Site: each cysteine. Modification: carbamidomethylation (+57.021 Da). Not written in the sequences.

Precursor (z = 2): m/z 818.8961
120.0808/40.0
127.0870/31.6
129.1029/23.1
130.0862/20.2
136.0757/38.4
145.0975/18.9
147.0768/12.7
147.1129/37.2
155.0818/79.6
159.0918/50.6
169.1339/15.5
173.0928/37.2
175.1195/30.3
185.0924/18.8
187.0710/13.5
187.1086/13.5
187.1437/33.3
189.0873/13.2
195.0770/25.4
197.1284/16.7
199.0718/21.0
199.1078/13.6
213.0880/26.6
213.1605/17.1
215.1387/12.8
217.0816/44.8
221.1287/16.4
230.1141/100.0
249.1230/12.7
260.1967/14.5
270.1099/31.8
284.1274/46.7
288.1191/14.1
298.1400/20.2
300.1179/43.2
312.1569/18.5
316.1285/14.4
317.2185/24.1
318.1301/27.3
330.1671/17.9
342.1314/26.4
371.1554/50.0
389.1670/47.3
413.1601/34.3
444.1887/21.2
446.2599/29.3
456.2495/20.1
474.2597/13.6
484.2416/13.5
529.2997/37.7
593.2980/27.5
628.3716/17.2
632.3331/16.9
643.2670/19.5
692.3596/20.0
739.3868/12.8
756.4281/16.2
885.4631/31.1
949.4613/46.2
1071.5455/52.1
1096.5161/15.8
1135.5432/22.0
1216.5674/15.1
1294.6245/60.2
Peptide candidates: {"ATDTLWEQVM[Oxidation]EGIK": "99%"}
Mass error: -2.3 ppm; Matched intensity: 49%; Bond coverage: 11 of 13; Protein's organism: Proteus mirabilis; Neutral mass: 1635.778 Da
Ions assigned: 147.11: y1, 260.20: y2, 317.22: y3, 446.26: y4, 593.30: y5, 692.36: y6, 949.46: y8, 1135.54: y9, 173.09: b2, 288.12: b3, 389.17: b4, 129.10: y1-H2O, 130.09: y1-NH3, 529.30: y5-CH4SO, 756.43: y7-CH4SO, 885.46: y8-CH4SO, 1071.55: y9-CH4SO, 155.08: b2-H2O, 270.11: b3-H2O, 371.16: b4-H2O, 484.24: b5-H2O, 145.10: a2, 300.12: int(TDT-H2O), 312.16: int(DTL-H2O), 318.13: int(TDT), 330.17: int(DTL), 444.19: int(WEQ), 159.09: immonium W

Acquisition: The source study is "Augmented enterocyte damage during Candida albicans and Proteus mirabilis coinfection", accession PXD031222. Organisms in this study: Candida albicans and Proteus mirabilis HI4320. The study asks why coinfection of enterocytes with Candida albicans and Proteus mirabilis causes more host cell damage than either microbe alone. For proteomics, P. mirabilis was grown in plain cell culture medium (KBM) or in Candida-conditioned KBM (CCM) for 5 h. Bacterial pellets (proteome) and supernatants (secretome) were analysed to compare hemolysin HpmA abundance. Recorded for this sample: strain: HI4320; medium: KBM cell culture medium; treatment: none (unconditioned medium); time: 5 h. Digestion of the proteins employed trypsin. These spectra were measured on Q Exactive HF.